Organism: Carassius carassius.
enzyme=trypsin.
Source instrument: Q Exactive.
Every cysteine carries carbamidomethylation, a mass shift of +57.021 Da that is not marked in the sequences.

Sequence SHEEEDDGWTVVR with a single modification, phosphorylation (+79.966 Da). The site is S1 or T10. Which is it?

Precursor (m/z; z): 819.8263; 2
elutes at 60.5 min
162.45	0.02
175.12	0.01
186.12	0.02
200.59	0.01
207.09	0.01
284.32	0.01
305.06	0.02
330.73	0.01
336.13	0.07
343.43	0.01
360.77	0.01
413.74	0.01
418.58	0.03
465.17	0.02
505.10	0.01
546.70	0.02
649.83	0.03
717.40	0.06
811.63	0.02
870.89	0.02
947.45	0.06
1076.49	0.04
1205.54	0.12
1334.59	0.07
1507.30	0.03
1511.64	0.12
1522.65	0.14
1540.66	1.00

Fits S1, not T10: y(8) at 947.45, y(10) at 1205.54 and y(11) at 1334.59. Result: site S1, S[+79.9663]HEEEDDGWTVVR.

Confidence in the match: high, 99%
Assigned peaks:
mz,ion
175.12,y(1)
207.09,b(2)-H3PO4
305.06,b(2)
336.13,b(3)-H3PO4
465.17,b(4)-H3PO4
717.40,y(6)
947.45,y(8)
1076.49,y(9)
1205.54,y(10)
1334.59,y(11)